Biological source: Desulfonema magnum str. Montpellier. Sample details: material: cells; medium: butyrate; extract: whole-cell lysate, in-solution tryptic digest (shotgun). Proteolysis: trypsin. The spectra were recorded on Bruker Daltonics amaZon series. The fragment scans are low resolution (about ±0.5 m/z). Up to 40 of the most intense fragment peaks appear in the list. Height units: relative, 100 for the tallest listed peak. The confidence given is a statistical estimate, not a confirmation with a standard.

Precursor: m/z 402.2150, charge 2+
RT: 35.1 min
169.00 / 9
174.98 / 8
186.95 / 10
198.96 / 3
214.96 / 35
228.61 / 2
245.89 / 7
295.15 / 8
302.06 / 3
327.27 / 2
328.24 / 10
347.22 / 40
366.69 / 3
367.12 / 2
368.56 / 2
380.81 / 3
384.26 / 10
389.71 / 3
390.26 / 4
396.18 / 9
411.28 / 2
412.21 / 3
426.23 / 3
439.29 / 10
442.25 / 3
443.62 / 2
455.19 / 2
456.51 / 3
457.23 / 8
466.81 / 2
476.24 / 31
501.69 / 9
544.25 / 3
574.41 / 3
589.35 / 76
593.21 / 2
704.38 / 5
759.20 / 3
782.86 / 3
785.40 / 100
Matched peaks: [(174.98, "y(1)+"), (214.96, "b(2)+"), (295.15, "y(5)++"), (328.24, "b(3)+"), (347.22, "y(3)+"), (439.29, "b(4)-H2O+"), (457.23, "b(4)+"), (476.24, "y(4)+"), (589.35, "y(5)+"), (704.38, "y(6)+")]
What it could be:
* VDLETAR - 99%
Precursor error: -3.8 ppm; Share of listed intensity explained: 52%; Cleavages seen: 5 of 6; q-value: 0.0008; From protein: Cytidylate kinase-like family protein (dnm_095300, A0A975BYP2); Species: Desulfonema magnum; Neutral mass: 802.415 Da; Order taken from the database: T5-A6